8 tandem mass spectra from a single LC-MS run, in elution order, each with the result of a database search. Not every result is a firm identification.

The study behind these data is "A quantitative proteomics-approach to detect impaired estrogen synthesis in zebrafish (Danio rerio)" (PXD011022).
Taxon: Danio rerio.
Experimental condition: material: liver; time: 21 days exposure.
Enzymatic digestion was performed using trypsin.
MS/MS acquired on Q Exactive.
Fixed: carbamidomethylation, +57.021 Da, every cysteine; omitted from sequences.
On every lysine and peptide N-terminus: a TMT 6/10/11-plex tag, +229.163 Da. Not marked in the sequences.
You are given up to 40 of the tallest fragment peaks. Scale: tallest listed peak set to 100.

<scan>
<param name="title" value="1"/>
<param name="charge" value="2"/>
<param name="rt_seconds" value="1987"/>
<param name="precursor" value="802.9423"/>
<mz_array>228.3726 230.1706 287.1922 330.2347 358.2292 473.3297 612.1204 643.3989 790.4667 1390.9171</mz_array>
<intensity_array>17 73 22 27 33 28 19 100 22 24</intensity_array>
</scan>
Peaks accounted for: 473.3297 y2 +PK, 643.3989 y4 +P(ox)G, 790.4667 y5 +F, 287.1922 b1 +G, 358.2292 b2 +A, 330.2347 a2, 230.1706 cleaved tag
Call: GAP(ox)GVMGFP(ox)GPK
Conf.: very weak
Alternative assignments: GAPGVM(ox)GFP(ox)GPK, very weak
The fragments leave the site open.

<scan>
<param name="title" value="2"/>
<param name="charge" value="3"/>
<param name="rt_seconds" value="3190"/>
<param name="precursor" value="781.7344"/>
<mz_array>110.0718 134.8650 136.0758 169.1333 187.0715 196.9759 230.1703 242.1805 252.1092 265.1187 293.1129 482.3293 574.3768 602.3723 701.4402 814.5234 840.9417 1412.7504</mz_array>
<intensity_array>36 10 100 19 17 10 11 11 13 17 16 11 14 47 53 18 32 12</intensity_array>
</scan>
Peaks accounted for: 602.3723 b4, 701.4402 b5 +V, 814.5234 b6 +L, 840.9417 b15(2+), 187.0715 y2-18, 574.3768 a4, 252.1092 internal HN, 265.1187 internal YE-28, 293.1129 internal YE, 110.0718 imm H, 136.0758 imm Y, 230.1703 cleaved tag
Call: TTGIVLDAGDGVTHNVPVYEG
Conf.: weak

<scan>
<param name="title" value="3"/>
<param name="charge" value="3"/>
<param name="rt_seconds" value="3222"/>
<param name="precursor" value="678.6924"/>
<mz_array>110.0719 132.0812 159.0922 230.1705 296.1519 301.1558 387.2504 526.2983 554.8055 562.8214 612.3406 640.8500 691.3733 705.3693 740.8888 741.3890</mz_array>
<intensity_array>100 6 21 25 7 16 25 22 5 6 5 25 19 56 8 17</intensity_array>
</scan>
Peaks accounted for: 387.2504 b3(2+) +AKD, 526.2983 b5(2+) +YD, 612.3406 b7(2+) +TA, 640.8500 b8(2+) +G, 705.3693 b9(2+) +E, 740.8888 b10(2+) +A, 110.0719 imm H, 159.0922 imm W, 230.1705 cleaved tag
Call: AKDYDTAGEAVHWL
Conf.: moderate

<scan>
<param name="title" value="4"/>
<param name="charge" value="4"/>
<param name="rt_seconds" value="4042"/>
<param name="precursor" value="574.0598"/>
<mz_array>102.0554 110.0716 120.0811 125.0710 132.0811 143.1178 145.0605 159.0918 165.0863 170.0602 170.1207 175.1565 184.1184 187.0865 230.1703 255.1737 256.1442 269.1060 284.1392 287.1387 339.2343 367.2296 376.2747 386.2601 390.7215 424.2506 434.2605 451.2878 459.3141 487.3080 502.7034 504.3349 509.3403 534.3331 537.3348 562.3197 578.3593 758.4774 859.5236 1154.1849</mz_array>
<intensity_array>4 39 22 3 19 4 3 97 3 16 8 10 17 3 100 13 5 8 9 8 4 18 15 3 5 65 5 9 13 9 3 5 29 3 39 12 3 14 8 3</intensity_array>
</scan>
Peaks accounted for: 758.4774 y4, 859.5236 y5 +T, 367.2296 b1 +H, 184.1184 b1(2+), 424.2506 b2 +G, 537.3348 b3 +L, 390.7215 b5(2+) +WG, 339.2343 a1, 509.3403 a3, 145.0605 internal GS, 256.1442 internal PW-28, 269.1060 internal MH, 284.1392 internal PW, 459.3141 internal TK, 102.0554 imm E, 110.0716 imm H, 159.0918 imm W, 230.1703 cleaved tag
Call: HGLWGSGLEMHTKPWV
Conf.: strong

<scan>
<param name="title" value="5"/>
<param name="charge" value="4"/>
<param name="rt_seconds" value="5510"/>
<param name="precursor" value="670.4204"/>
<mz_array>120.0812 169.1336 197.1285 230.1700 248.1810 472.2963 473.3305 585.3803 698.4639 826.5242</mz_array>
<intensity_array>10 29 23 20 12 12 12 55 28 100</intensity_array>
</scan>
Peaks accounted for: 826.5242 y4, 120.0812 imm F, 230.1700 cleaved tag
Call: TVSLISLIIAIIILCFFRK
Conf.: very weak

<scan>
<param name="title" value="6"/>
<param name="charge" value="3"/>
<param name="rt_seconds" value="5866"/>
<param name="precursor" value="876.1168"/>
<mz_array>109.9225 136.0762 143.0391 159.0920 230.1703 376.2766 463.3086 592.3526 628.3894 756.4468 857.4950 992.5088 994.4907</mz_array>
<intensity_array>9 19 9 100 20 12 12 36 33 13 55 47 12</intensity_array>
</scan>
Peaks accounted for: 376.2766 y1 +K, 463.3086 y2 +S, 592.3526 y3 +E, 992.5088 y7, 628.3894 b4, 756.4468 b5 +Q, 857.4950 b6 +T, 136.0762 imm Y, 159.0920 imm W, 230.1703 cleaved tag
Call: VIGEQTWIEYWPTSDESK
Conf.: strong

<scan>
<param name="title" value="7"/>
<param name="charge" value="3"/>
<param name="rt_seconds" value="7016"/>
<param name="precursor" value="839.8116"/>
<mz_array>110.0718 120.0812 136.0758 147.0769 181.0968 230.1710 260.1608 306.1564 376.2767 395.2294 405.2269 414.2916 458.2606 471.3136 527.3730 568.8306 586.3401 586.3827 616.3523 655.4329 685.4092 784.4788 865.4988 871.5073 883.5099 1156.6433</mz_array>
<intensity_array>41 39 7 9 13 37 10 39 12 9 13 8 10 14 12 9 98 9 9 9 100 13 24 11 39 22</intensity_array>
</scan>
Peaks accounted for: 147.0769 y1 +Q, 260.1608 y2 +L, 458.2606 y4 +PT, 471.3136 b2 +QI, 586.3401 b3 +D, 685.4092 b4 +V, 883.5099 b6 +PT, 865.4988 b6-18, 306.1564 internal PAH, 405.2269 internal PAHV, 110.0718 imm H, 120.0812 imm F, 230.1710 cleaved tag
Call: QIDVPTLTGAFGILPAHVPTLQ
Conf.: strong

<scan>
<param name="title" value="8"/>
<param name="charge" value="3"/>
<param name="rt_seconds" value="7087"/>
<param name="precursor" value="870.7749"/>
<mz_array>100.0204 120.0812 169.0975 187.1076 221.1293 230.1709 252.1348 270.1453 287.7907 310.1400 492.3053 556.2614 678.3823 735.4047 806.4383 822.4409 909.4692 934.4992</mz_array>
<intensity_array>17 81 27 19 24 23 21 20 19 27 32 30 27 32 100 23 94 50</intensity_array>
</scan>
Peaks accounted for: 492.3053 b2 +YV, 678.3823 b3 +W, 735.4047 b4 +G, 806.4383 b5 +A, 934.4992 b6 +Q, 556.2614 internal PTEID, 120.0812 imm F, 230.1709 cleaved tag
Call: YVWGAQEGGTFANITPTEIDVL
Conf.: weak